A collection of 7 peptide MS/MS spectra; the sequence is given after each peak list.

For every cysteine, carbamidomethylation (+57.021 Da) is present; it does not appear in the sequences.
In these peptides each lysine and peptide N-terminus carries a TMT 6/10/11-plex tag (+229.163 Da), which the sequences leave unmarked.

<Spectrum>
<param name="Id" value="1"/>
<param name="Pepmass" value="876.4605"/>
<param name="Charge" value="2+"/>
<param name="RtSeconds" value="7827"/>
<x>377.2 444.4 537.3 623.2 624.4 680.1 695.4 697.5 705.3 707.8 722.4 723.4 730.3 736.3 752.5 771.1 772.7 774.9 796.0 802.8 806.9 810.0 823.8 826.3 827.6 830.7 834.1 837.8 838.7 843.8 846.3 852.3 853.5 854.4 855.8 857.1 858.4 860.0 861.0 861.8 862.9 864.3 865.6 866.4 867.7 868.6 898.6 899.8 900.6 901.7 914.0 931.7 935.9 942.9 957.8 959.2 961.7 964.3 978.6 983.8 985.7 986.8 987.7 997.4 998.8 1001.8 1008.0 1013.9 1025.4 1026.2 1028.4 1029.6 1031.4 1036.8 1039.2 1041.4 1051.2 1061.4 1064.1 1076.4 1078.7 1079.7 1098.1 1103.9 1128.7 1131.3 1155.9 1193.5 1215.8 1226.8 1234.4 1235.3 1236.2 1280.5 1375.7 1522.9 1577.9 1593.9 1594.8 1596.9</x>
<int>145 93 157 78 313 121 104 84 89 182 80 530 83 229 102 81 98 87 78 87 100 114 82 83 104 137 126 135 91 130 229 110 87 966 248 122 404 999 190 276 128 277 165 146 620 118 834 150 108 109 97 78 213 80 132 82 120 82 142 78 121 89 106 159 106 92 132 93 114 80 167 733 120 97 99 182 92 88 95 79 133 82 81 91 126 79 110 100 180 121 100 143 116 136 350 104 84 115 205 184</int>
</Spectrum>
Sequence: FCSVMPANSGLALR
Estimated confidence: 99%
Peak labels:
ion	m/z
b1	377.2
b2	537.3
b3	624.4
a4	695.4
b4-H2O	705.3
b4	723.4
b5	854.4
p-H2O^2	867.7
y9	898.6
y9+i	899.8
y10	1029.6
y11	1128.7
y12	1215.8
y13	1375.7
b13	1577.9

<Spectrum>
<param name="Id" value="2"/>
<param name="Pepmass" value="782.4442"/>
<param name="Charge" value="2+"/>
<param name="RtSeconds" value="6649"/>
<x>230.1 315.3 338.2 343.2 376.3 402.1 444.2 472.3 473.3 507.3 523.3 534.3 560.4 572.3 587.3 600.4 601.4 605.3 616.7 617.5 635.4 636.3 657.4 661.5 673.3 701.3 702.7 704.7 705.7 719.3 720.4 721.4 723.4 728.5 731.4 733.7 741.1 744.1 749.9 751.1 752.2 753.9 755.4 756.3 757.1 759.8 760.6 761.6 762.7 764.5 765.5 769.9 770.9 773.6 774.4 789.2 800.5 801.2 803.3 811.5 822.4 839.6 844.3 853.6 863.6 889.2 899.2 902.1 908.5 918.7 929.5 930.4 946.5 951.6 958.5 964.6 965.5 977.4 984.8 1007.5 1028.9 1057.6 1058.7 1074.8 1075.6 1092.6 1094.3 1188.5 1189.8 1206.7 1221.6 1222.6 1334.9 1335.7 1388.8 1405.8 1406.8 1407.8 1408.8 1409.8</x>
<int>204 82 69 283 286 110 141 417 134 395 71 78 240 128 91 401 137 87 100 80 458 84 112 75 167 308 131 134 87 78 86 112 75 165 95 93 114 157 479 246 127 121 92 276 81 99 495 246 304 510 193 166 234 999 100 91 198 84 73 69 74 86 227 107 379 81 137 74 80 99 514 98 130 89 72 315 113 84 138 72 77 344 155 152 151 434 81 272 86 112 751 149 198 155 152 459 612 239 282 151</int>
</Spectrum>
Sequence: LEQTVEQMK
Estimated confidence: 99%
Peak labels:
ion	m/z
a1	315.3
b1	343.2
y1	376.3
b2	472.3
b2+i	473.3
y2	507.3
b3	600.4
b3+i	601.4
y3-H2O	617.5
y3	635.4
y3+i	636.3
b4	701.3
y4	764.5
y4+i	765.5
p-H2O^2	773.6
b5	800.5
y5	863.6
b6	929.5
b6+i	930.4
y6-H2O	946.5
y6	964.6
y6+i	965.5
b7	1057.6
b7+i	1058.7
y7	1092.6
b8	1188.5
y8	1221.6
y8+i	1222.6

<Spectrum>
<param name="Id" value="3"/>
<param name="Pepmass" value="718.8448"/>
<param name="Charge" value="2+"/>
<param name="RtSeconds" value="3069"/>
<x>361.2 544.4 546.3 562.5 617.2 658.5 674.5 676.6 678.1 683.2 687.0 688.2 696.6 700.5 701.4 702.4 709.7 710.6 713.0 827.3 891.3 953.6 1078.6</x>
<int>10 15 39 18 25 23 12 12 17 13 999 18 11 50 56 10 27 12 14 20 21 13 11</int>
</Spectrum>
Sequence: MGQPGSGSM[+15.9949]PSR
Estimated confidence: 90%
Peak labels:
ion	m/z
b1	361.2
b3	546.3
b5	700.5
p-H2O^2	709.7
b7-NH3	827.3
y9	891.3

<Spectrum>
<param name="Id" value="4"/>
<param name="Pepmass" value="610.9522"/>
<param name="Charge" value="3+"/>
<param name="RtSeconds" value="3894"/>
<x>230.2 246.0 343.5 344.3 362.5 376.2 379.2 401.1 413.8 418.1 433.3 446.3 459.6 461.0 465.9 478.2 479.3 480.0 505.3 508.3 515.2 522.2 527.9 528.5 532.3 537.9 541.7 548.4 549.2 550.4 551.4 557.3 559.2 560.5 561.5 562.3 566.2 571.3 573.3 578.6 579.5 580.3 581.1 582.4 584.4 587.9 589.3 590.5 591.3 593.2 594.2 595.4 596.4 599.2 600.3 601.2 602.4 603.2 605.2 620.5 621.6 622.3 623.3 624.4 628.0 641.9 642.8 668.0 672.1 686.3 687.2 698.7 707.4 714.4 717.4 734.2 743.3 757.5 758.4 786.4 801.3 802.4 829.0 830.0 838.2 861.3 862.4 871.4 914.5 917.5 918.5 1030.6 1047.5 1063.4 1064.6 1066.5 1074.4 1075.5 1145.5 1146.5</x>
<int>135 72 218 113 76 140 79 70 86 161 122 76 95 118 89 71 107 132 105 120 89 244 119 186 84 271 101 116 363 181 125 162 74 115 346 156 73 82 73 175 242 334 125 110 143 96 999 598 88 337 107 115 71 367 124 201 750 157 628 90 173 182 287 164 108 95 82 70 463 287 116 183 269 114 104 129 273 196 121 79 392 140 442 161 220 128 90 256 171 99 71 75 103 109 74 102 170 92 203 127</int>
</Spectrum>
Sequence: SGSQPACLDHMQDR
Estimated confidence: 99%
Peak labels:
ion	m/z
b6^2	379.2
y3	418.1
a3	433.3
y8^2	537.9
y4	549.2
b4-H2O	571.3
b4	589.3
p-H2O^3	605.2
b10^2	641.9
y5 or b5	686.3
b11^2	707.4
b6	757.5
b6+i	758.4
y6	801.3
y6+i	802.4
b13^2	829.0
y7	914.5
b7	917.5
b7+i	918.5
b8	1030.6
y8	1074.4
y8+i	1075.5
b9 or y9	1145.5

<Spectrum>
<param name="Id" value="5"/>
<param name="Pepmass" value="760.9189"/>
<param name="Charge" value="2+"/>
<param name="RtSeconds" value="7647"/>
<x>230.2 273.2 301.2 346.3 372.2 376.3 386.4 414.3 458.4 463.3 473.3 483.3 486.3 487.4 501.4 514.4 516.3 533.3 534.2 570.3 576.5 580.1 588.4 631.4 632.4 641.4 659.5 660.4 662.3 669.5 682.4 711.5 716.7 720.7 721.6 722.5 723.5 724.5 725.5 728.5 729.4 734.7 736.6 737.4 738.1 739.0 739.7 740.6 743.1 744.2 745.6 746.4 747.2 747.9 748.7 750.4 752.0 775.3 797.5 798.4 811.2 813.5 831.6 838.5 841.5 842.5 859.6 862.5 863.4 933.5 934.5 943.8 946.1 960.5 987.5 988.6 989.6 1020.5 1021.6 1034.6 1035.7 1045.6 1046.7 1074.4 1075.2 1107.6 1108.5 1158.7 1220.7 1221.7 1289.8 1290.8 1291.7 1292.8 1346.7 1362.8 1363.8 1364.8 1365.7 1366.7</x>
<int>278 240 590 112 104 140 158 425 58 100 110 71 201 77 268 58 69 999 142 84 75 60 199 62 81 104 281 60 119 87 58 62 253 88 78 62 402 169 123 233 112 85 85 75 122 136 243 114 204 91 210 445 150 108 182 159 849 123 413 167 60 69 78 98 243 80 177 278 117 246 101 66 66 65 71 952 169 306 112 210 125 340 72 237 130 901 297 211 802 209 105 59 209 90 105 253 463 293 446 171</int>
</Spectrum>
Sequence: AISSASIEGLMGR
Estimated confidence: 99%
Peak labels:
ion	m/z
a1	273.2
b1	301.2
a2	386.4
b2	414.3
a3	473.3
b3-H2O	483.3
b3	501.4
y5-NH3	516.3
y5	533.3
y5+i	534.2
b4-H2O	570.3
b4	588.4
a5	631.4
b5-H2O	641.4
b5	659.5
b5+i	660.4
y6	662.3
b6-H2O	728.5
b6-H2O+i	729.4
b6	746.4
p-H2O^2	752.0
y7	775.3
a7	831.6
b7-H2O	841.5
b7-H2O+i	842.5
b7	859.6
y8	862.5
y8+i	863.4
y9	933.5
y9+i	934.5
a8	960.5
b8	988.6
b8+i	989.6
y10	1020.5
y10+i	1021.6
b9	1045.6
b9+i	1046.7
y11	1107.6
y11+i	1108.5
b10	1158.7
y12	1220.7
y12+i	1221.7
b11	1289.8
b11+i	1290.8
b12	1346.7

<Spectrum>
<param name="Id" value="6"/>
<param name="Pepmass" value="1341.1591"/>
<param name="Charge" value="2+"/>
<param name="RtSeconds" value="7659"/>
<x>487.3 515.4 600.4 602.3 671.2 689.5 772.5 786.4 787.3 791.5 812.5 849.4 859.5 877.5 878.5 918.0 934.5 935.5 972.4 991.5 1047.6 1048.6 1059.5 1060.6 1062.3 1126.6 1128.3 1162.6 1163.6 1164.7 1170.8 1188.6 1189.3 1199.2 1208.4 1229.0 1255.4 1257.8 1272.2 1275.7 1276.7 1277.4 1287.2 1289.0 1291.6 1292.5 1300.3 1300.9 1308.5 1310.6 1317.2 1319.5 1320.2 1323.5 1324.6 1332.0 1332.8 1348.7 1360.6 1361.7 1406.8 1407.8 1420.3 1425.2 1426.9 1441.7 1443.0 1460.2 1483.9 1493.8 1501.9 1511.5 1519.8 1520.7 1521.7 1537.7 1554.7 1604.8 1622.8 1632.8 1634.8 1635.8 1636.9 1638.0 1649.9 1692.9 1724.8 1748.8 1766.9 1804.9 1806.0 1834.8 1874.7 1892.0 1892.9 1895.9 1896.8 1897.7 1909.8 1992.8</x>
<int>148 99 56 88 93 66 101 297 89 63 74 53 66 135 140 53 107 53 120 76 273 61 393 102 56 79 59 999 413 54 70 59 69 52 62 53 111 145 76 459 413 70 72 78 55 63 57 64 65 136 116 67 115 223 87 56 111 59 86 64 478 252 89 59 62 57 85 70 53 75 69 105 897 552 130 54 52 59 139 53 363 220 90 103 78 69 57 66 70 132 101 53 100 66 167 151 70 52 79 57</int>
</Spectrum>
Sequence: ATLSSTSGLDLMSESGEGEISPQR
Estimated confidence: 99%
Peak labels:
ion	m/z
y4	487.3
b3	515.4
y5	600.4
b4	602.3
b5	689.5
b6-H2O	772.5
y7	786.4
y7+i	787.3
a7	849.4
b7-H2O	859.5
b7	877.5
b8	934.5
b8+i	935.5
y9	972.4
b9	1047.6
b9+i	1048.6
y10	1059.5
y10+i	1060.6
b10	1162.6
b10+i	1163.6
y11	1188.6
b11-H2O	1257.8
y12 or b11	1275.7
b12 or y13	1406.8
b13	1493.8
y14	1519.8
y14+i	1520.7
b14-H2O	1604.8
b14	1622.8
y15	1634.8
y15+i	1635.8
b16-H2O	1748.8
b16	1766.9
y17	1804.9
y17+i	1806.0
y18	1892.0
b17	1895.9
b17+i	1896.8

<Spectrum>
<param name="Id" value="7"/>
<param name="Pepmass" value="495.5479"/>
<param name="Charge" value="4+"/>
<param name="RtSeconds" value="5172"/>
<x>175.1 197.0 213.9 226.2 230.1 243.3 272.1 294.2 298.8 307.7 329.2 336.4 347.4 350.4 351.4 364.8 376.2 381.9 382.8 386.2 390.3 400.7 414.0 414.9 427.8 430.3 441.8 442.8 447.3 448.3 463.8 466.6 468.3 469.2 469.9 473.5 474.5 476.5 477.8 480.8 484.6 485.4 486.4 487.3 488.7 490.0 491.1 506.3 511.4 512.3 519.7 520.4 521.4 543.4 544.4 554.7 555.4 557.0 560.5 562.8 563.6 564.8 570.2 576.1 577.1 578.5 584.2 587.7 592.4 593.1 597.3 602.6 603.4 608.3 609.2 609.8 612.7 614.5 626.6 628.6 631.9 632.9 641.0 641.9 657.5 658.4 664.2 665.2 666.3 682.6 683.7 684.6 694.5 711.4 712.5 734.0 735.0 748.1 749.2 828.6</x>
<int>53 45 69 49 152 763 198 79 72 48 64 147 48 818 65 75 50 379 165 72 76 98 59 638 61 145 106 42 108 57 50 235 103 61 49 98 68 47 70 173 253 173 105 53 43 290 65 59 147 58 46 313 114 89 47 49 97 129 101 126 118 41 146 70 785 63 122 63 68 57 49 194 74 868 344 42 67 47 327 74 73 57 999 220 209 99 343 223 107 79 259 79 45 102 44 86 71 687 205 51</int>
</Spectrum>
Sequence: VTIRPAATLVNEGRPR
Estimated confidence: 99%
Peak labels:
ion	m/z
y1	175.1
y4^2	243.3
y2	272.1
b1	329.2
b4^2	350.4
b2	430.3
y4-NH3	468.3
b8^2	520.4
b3	543.4
y10^2	557.0
b14^3	570.2
b9^2	577.1
b15^3	602.6
y5	614.5
b10^2	626.6
y12^2	641.0
b11^2	683.7
y6-NH3	711.4
y6-NH3+i	712.5
b12^2	748.1

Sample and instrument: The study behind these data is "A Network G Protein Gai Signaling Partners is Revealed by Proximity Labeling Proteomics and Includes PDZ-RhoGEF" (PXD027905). The sample material stems from Homo sapiens. Digest: trypsin. The mass spectrometer used was Orbitrap Fusion, with CID as the fragmentation method. Expect fragment mass errors of up to 0.5 m/z.